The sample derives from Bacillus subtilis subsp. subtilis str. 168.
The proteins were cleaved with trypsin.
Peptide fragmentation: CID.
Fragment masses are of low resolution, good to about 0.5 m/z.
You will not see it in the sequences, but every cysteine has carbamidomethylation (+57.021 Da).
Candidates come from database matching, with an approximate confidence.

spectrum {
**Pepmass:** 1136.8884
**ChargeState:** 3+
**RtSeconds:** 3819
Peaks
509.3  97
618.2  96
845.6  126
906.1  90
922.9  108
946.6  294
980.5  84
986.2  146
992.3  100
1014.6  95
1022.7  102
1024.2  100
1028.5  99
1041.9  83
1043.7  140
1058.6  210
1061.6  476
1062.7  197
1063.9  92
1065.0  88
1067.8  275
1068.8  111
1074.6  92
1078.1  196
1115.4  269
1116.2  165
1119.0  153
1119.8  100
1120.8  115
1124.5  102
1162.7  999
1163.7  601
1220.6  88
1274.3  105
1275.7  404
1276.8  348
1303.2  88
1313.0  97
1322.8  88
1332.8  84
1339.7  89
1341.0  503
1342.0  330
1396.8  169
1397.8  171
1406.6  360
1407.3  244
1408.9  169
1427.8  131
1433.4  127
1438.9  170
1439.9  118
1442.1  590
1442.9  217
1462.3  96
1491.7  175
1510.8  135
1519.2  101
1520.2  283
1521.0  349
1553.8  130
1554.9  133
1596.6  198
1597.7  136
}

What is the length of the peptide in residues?
Length: 33 residues.

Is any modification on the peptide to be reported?
No.

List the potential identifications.
EAGLGVAMGNAQDIVKETADYITDTNIEDGVAK - 0.99

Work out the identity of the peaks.
509.3 -> b6-H2O | 845.6 -> y8 | 946.6 -> y9 | 986.2 -> b20++ | 992.3 -> y18++ | 1041.9 -> y19++ | 1058.6 -> b21-H2O++ | 1061.6 -> y10 | 1062.7 -> y10 isotope | 1067.8 -> b21++ | 1115.4 -> b22-H2O++ | 1124.5 -> b22++ | 1162.7 -> y11 | 1163.7 -> y11 isotope | 1275.7 -> y12 | 1276.8 -> y12 isotope | 1339.7 -> b26++ | 1341.0 -> y25++ | 1406.6 -> y26++ | 1408.9 -> b15-H2O | 1438.9 -> y13 | 1439.9 -> y13 isotope | 1442.1 -> y27++ | 1553.8 -> y14 | 1596.6 -> b31++

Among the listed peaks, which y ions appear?
y8, y9, y10, y11, y12, y13, y14, y18, y19, y25, y26 and y27.

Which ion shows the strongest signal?
The ion at m/z 1162.7 is y11, corresponding to the last 11 residues (TDTNIEDGVAK), charge 1+.